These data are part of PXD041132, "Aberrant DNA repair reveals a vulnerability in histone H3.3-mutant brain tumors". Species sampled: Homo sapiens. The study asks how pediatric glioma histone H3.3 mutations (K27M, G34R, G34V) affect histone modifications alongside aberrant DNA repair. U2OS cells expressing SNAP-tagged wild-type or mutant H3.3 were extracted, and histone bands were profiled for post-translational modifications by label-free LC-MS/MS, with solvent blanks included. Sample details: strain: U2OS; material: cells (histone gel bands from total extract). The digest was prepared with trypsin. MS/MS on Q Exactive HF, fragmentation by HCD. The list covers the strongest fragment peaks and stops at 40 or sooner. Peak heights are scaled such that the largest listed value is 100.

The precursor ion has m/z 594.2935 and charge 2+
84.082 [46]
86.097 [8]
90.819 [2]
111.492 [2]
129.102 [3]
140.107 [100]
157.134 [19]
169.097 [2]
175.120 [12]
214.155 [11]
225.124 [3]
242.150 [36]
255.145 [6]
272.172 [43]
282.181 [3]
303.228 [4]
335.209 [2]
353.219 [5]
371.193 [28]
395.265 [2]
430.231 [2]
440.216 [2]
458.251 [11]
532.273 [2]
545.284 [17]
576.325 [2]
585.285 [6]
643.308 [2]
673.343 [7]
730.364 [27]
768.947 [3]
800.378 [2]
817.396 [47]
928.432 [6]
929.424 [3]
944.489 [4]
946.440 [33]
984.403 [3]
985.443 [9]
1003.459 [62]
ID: K[Propionyl]GESGQSWPR
Reliability: 90%
PTMs: propionylation on K1
Formula: C51H78N16O17
Precursor mass error: -0.5 ppm
Cleavages seen: 9 of 9
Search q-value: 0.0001
Protein match: Prostaglandin E synthase 3 (PTGES3, Q15185)
Location: 79-88
Neutral mass: 1186.572 Da
Fragment ions:
84.082 [46] = ?
86.097 [8] = ?
90.819 [2] = ?
111.492 [2] = ?
129.102 [3] = ?
140.107 [100] = ?
157.134 [19] = a1
169.097 [2] = ?
175.120 [12] = y1
214.155 [11] = a2
225.124 [3] = b2-NH3
242.150 [36] = b2
255.145 [6] = y2-NH3
272.172 [43] = y2
282.181 [3] = ?
303.228 [4] = ?
335.209 [2] = ?
353.219 [5] = ?
371.193 [28] = b3
395.265 [2] = ?
430.231 [2] = ?
440.216 [2] = b4-H2O
458.251 [11] = y3
532.273 [2] = ?
545.284 [17] = y4
576.325 [2] = ?
585.285 [6] = parent-H2O++
643.308 [2] = b6
673.343 [7] = y5
730.364 [27] = y6
768.947 [3] = ?
800.378 [2] = ?
817.396 [47] = y7
928.432 [6] = y8-H2O
929.424 [3] = ?
944.489 [4] = ?
946.440 [33] = y8
984.403 [3] = ?
985.443 [9] = y9-H2O
1003.459 [62] = y9